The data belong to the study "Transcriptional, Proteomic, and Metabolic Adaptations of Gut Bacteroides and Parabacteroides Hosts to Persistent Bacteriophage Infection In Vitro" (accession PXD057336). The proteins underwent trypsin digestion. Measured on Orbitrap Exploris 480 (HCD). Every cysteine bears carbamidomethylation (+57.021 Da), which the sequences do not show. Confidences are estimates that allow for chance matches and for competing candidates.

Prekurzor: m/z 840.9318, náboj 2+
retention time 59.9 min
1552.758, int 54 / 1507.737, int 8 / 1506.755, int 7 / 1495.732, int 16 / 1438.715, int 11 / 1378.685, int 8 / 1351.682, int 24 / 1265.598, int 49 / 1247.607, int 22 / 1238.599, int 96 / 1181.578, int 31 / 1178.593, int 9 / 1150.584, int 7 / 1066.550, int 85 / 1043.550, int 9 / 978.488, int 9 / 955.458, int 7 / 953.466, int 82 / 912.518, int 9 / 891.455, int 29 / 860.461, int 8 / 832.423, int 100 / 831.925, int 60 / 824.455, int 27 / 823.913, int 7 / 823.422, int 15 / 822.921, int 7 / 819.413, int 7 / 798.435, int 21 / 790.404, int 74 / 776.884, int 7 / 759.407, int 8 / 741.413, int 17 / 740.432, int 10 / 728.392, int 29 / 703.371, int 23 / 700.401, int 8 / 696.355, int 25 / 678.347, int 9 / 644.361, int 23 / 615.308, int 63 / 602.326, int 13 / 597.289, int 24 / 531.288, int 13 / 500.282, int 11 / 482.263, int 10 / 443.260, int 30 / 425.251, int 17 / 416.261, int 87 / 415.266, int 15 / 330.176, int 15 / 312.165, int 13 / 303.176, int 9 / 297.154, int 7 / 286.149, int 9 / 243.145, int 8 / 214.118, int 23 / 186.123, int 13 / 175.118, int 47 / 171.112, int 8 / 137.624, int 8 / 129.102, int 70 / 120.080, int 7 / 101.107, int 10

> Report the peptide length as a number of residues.
The peptide is 16 residues long.

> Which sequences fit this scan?
#1 KGGSLGDLYSTADLQR: 0.99

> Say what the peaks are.
832.423 parent-NH3^2+
1238.599 y11
416.261 y3
1066.550 y9
953.466 y8
790.404 y7
615.308 b7
831.925 parent-H2O^2+
1552.758 y15
1265.598 b13
175.118 y1
1181.578 y10
443.260 b5
728.392 b8
891.455 b9
1351.682 y12
703.371 y6
425.251 b5-H2O
1495.732 y14
330.176 b4
415.266 a5
186.123 b2
602.326 y5
531.288 y4
312.165 b4-H2O
1438.715 y13
500.282 b6
101.107 a1
286.149 y2-NH3
303.176 y2
978.488 b10
243.145 b3
171.112 int. LG
1378.685 b14
700.401 a8
776.884 y15^2+

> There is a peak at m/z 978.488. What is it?
The ion observed at m/z 978.488 is b10. It represents the first 10 residues (KGGSLGDLYS), charge 1+.

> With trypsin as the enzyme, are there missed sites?
Missed sites: 1, after K1.

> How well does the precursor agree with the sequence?
That is an error of +0.7 ppm, since the calculated m/z is 840.9312.

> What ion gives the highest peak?
The ion parent-NH3^2+ accounts for m/z 832.423: the whole peptide after loss of ammonia.